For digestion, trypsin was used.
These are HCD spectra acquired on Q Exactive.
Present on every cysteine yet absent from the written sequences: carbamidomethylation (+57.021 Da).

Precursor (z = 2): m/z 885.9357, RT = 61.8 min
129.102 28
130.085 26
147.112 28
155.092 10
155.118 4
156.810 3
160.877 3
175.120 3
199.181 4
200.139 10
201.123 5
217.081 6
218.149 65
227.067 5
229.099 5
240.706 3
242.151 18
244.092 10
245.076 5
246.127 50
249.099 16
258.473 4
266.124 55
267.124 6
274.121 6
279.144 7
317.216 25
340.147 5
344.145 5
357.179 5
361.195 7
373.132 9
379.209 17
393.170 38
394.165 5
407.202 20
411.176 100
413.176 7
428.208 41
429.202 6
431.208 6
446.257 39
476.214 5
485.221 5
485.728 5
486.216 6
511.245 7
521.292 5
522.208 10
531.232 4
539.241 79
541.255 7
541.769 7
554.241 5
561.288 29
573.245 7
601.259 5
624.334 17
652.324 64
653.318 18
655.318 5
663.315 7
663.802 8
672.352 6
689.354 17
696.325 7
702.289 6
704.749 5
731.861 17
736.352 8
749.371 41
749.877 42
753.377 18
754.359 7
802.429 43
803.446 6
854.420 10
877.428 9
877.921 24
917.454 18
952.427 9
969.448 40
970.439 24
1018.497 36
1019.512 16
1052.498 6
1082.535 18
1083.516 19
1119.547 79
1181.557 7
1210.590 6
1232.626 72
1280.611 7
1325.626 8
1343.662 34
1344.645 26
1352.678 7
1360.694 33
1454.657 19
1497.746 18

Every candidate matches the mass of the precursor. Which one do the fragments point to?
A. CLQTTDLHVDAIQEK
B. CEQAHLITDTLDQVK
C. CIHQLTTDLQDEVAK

Select C (CIHQLTTDLQDEVAK). Matches (b and y ions) = 7 for A, 1 for B and 28 for C.

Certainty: 99%
Fragment assignments: {"y1-H2O": 129.102, "y1-NH3": 130.085, "y1": 147.112, "y2-H2O": 200.139, "y2-NH3": 201.123, "internal TD": 217.081, "y2": 218.149, "internal DE-H2O": 227.067, "internal QL": 242.151, "internal QD": 244.092, "internal DE": 245.076, "a2": 246.127, "internal HQ": 266.124, "b2": 274.121, "y3": 317.216, "internal DEV": 344.145, "internal DLQ": 357.179, "internal QDE": 373.132, "internal IHQ": 379.209, "b3-H2O": 393.170, "b3": 411.176, "y4": 446.257, "b8-H2O++": 476.214, "b8++": 485.221, "internal LQDE": 486.216, "a4": 511.245, "b4-NH3": 522.208, "b4": 539.241, "b9++": 541.769, "y5": 561.288, "b5": 652.324, "b11++": 663.315, "y6": 689.354, "b6-NH3": 736.352, "y13++": 749.371, "y13++ isotope": 749.877, "b6": 753.377, "y7": 802.429, "b7": 854.420, "prec-NH3++": 877.428, "y8": 917.454, "b8-NH3": 952.427, "b8": 969.448, "y9": 1018.497, "b9": 1082.535, "y10": 1119.547, "b10": 1210.590, "y11": 1232.626, "b11": 1325.626, "y12-NH3": 1343.662, "y12": 1360.694, "b12": 1454.657, "y13": 1497.746}